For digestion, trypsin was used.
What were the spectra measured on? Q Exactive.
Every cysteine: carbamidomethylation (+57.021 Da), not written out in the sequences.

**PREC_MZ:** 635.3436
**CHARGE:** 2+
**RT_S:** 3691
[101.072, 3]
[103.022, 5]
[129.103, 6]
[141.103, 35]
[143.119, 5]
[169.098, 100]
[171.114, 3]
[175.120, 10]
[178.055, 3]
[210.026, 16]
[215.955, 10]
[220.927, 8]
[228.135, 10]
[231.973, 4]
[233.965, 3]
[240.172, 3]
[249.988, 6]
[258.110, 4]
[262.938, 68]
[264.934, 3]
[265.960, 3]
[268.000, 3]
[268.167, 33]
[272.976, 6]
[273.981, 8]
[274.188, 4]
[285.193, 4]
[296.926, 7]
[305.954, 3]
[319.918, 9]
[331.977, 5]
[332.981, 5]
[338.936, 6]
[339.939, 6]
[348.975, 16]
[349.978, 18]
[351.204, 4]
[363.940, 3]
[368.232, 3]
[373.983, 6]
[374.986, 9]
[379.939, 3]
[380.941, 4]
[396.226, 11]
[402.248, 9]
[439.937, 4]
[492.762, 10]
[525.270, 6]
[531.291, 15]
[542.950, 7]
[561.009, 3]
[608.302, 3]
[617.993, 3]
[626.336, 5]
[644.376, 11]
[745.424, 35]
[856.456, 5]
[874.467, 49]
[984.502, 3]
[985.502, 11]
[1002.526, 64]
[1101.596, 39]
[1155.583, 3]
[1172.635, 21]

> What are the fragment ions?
{"175.120": "y(1)", "274.188": "y(2)", "402.248": "y(3)", "531.291": "y(4)", "644.376": "y(5)", "745.424": "y(6)", "874.467": "y(7)", "1002.526": "y(8)", "1101.596": "y(9)", "1172.635": "y(10)", "169.098": "b(2)", "268.167": "b(3)", "396.226": "b(4)", "525.270": "b(5)", "856.456": "y(7)-18", "985.502": "y(8)-17", "492.762": "y(8)-18(2+)", "608.302": "b(6)-18", "141.103": "a(2)", "240.172": "a(3)", "368.232": "a(4)", "626.336": "parent-18(2+)", "143.119": "internal AV-28", "171.114": "internal AV", "228.135": "internal VQ", "258.110": "internal QE", "101.072": "imm. Q"}

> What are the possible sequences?
PAVQETIEQVR [99%]

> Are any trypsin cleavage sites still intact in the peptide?
Count: 0.

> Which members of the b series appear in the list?
b2, b3, b4 and b5.

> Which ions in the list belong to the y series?
y1, y2, y3, y4, y5, y6, y7, y8, y9 and y10.

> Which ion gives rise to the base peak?
m/z 169.098 is labelled b(2), which refers to the first 2 residues (PA), charge 1+.